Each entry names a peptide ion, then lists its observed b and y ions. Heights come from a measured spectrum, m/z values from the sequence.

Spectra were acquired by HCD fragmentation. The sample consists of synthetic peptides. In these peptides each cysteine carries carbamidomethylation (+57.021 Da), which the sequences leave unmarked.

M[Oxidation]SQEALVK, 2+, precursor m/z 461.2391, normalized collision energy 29
147.113[999] (y1)
235.075[224] (b2)
246.181[502] (y2)
344.205[16] (y6²⁺)
359.265[248] (y3)
363.133[121] (b3)
387.721[12] (y7²⁺)
430.302[417] (y4)
492.176[56] (b4)
559.345[576] (y5)
563.213[90] (b5)
676.297[67] (b6)
687.404[500] (y6)
774.436[537] (y7)

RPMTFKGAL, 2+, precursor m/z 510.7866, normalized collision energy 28
132.102[237] (y1)
203.139[93] (y2)
254.161[42] (b2)
260.160[66] (y3)
381.210[38] (b6²⁺)
385.202[51] (b3)
388.255[76] (y4)
409.721[272] (b7²⁺)
445.239[999] (b8²⁺)
486.249[72] (b4)
633.318[455] (b5)
761.413[577] (b6)
818.434[142] (b7)
864.465[84] (y8)
889.471[54] (b8)

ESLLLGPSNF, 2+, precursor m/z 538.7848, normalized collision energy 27
166.086[344] (y1)
280.129[211] (y2)
330.166[460] (b3)
443.250[279] (b4)
464.214[351] (y4)
521.235[999] (y5)
556.334[157] (b5)
613.356[130] (b6)
634.320[287] (y6)

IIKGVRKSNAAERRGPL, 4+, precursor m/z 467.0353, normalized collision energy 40
132.102[21] (y1)
227.175[19] (b2)
229.155[41] (y2)
243.145[25] (y6³⁺)
286.176[11] (y3)
299.693[128] (y5²⁺)
442.277[31] (y4)
452.260[22] (y12³⁺)
485.283[24] (y13³⁺)
492.273[14] (y9²⁺)
504.290[246] (y14³⁺)
535.789[29] (y10²⁺)
546.989[999] (y15³⁺)
578.680[16] (b16³⁺)
584.683[500] (y16³⁺)
599.836[83] (y11²⁺)
755.932[31] (y14²⁺)

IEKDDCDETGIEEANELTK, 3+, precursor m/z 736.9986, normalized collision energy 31
147.113[139] (y1)
243.134[270] (b2)
248.160[233] (y2)
338.187[12] (y6²⁺)
361.245[126] (y3)
371.229[22] (b3)
438.674[82] (b7²⁺)
467.230[14] (y8²⁺)
486.256[39] (b4)
490.287[111] (y4)
503.195[77] (b8²⁺)
523.772[37] (y9²⁺)
553.719[63] (b9²⁺)
582.230[126] (b10²⁺)
601.283[67] (b5)
602.806[21] (y11²⁺)
604.330[246] (y5)
638.772[19] (b11²⁺)
675.367[424] (y6)
703.293[28] (b12²⁺)
761.313[46] (b6)
804.410[517] (y7)
876.340[120] (b7)
933.452[999] (y8)
983.931[30] (y17²⁺)
1005.383[99] (b8)
1046.536[94] (y9)
1103.558[244] (y10)
1106.431[59] (b9)
1163.452[389] (b10)
1204.606[84] (y11)
1276.536[58] (b11)

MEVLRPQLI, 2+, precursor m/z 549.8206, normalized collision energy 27
132.102[65] (y1)
245.186[112] (y2)
261.090[863] (b2)
360.159[245] (b3)
373.245[10] (y3)
419.779[31] (y7²⁺)
427.731[84] (b7²⁺)
470.297[186] (y4)
473.243[24] (b4)
484.273[174] (b8²⁺)
626.398[279] (y5)
629.344[252] (b5)
739.482[588] (y6)
838.551[999] (y7)
854.455[259] (b7)
967.594[414] (y8)

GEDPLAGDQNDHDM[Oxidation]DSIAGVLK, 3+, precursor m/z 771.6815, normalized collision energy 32
147.113[270] (y1)
187.071[487] (b2)
244.166[16] (y5²⁺)
260.197[417] (y2)
302.098[342] (b3)
359.265[68] (y3)
399.151[176] (b4)
416.287[193] (y4)
487.324[184] (y5)
512.235[97] (b5)
583.272[234] (b6)
600.408[26] (y6)
601.298[94] (y11²⁺)
687.440[166] (y7)
715.833[61] (y13²⁺)
779.862[115] (y14²⁺)
802.467[37] (y8)
837.375[116] (y15²⁺)
865.886[721] (y16²⁺)
883.379[15] (b9)
901.405[999] (y17²⁺)
949.502[70] (y9)
957.947[259] (y18²⁺)
1006.473[217] (y19²⁺)
1063.987[56] (y20²⁺)
1201.588[71] (y11)
1430.658[22] (y13)

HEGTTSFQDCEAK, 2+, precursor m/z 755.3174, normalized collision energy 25
147.113[121] (y1)
218.150[231] (y2)
267.109[999] (b2)
324.130[45] (b3)
347.193[35] (y3)
425.178[121] (b4)
502.209[12] (b9²⁺)
507.223[300] (y4)
526.226[71] (b5)
613.258[65] (b6)
622.250[105] (y5)
646.746[20] (b11²⁺)
682.265[15] (b12²⁺)
686.788[118] (y12²⁺)
750.309[125] (y6)
760.326[59] (b7)
888.385[61] (b8)
897.377[121] (y7)
984.409[184] (y8)
1003.412[255] (b9)
1085.457[180] (y9)
1163.442[50] (b10)
1186.505[67] (y10)
1243.526[982] (y11)
1292.485[192] (b11)
1363.522[164] (b12)
1372.568[356] (y12)

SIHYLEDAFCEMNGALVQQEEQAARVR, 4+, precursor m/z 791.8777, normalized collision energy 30
175.119[84] (y1)
201.123[32] (b2)
274.187[10] (y2)
320.174[14] (y8³⁺)
338.182[122] (b3)
415.236[6] (y7²⁺)
429.703[26] (b7²⁺)
465.222[71] (b8²⁺)
479.757[9] (y8²⁺)
501.246[125] (b4)
501.326[9] (y4)
538.756[43] (b9²⁺)
543.786[43] (y9²⁺)
607.815[133] (y10²⁺)
614.330[102] (b5)
618.771[29] (b10²⁺)
657.350[268] (y11²⁺)
683.293[11] (b11²⁺)
697.002[26] (y18³⁺)
700.421[16] (y6)
713.892[320] (y12²⁺)
743.372[88] (b6)
749.410[187] (y13²⁺)
777.921[757] (y14²⁺)
834.345[15] (b14²⁺)
834.942[999] (y15²⁺)
858.399[188] (b7)
900.463[617] (y16²⁺)
929.436[508] (b8)
964.984[477] (y17²⁺)
1044.999[332] (y18²⁺)
1076.505[204] (b9)
1118.534[46] (y19²⁺)
1236.535[44] (b10)
1365.578[62] (b11)

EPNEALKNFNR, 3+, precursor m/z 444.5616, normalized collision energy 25
175.119[95] (y1)
218.619[74] (y3²⁺)
275.640[16] (y4²⁺)
289.162[252] (y2)
339.688[663] (y5²⁺)
396.230[465] (y6²⁺)
431.748[999] (y7²⁺)
436.230[402] (y3)
496.270[503] (y8²⁺)
550.273[931] (y4)
553.291[906] (y9²⁺)
601.817[120] (y10²⁺)
678.368[201] (y5)
791.452[34] (y6)

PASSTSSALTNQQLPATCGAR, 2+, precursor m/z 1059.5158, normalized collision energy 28
169.097[44] (b2)
175.119[65] (y1)
246.156[15] (y2)
256.129[69] (b3)
303.178[44] (y3)
343.161[35] (b4)
444.209[37] (b5)
463.208[87] (y4)
531.241[60] (b6)
564.256[104] (y5)
618.273[29] (b7)
635.293[69] (y6)
689.310[108] (b8)
732.346[999] (y7)
802.394[113] (b9)
845.430[250] (y8)
903.442[44] (b10)
973.488[141] (y9)
975.471[16] (y19²⁺)
1017.485[34] (b11)
1101.547[126] (y10)
1145.543[42] (b12)
1215.590[162] (y11)
1273.602[62] (b13)
1316.638[271] (y12)
1386.686[126] (b14)
1429.722[139] (y13)
1500.759[74] (y14)
1587.791[64] (y15)
1674.823[44] (y16)